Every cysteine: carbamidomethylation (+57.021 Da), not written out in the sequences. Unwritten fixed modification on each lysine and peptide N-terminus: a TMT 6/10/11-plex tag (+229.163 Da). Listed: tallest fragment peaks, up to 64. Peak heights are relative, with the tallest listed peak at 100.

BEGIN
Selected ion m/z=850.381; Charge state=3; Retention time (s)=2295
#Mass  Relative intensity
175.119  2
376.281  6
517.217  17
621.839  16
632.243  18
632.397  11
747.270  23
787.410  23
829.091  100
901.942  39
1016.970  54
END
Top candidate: GIRPFPSEETTENDDDVY(ph)R (90%)
Chemical formula: C103[13C]4H163N27[15N]O42P | Bonds covered: 6 of 18 | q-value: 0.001 | Taxon: Homo sapiens | Neutral mass: 2548.121 Da | Order taken from the database: G1-E9, T10-E12, N13-D14, V17-Y18
Ions assigned:
175.119  y1
517.217  y3
621.839  b9^2
632.243  y4
747.270  y5
787.410  b12^2
901.942  b14^2
1016.970  b16^2

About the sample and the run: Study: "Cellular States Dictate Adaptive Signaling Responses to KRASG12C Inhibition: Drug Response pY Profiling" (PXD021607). The analysed material came from Homo sapiens. Protease: trypsin. For these measurements the instrument was Q Exactive.